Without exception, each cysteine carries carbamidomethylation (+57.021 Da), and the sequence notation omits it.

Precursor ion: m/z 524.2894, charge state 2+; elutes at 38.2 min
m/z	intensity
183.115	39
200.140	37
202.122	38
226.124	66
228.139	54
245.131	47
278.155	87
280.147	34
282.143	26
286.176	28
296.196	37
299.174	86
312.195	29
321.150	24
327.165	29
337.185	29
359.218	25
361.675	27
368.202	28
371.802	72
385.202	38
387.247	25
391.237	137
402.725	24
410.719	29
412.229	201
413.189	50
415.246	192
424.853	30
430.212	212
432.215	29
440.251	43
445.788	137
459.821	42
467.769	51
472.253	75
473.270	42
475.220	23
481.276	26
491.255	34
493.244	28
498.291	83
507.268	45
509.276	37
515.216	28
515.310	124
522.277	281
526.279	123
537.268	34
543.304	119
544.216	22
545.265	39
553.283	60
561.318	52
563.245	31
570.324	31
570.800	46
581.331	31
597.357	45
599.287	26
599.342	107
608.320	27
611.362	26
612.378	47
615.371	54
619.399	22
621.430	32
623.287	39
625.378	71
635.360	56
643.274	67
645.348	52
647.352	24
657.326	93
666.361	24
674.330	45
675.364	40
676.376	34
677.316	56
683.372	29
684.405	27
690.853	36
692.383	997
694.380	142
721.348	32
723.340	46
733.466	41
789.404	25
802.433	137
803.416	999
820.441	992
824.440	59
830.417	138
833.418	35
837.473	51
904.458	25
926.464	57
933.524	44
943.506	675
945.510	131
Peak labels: y(2) +MK (278.155); y(3) +I (391.237); y(4) +M (522.277); y(5) +L (635.360); y(6) +G (692.383); y(7) +Q (820.441); y(8) +I (933.524); y(7)-NH3 (803.416); b(5)-NH3 (509.276); a(2) (200.140); int. LM (245.131); int. QGLM (430.212)
Rank 1: NIQGLMIMK, 99%
Chemical formula: C45H82N12O12S2
Theoretical neutral mass: 1046.5617 Da
Error: +2.5 ppm
Bond coverage: 7 of 8

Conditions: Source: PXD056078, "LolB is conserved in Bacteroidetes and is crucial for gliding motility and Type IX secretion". The sample material stems from Flavobacterium johnsoniae. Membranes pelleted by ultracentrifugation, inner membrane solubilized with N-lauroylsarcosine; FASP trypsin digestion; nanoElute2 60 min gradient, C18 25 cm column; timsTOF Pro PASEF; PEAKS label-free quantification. The enzyme used for digestion was trypsin. Spectra from timsTOF Pro.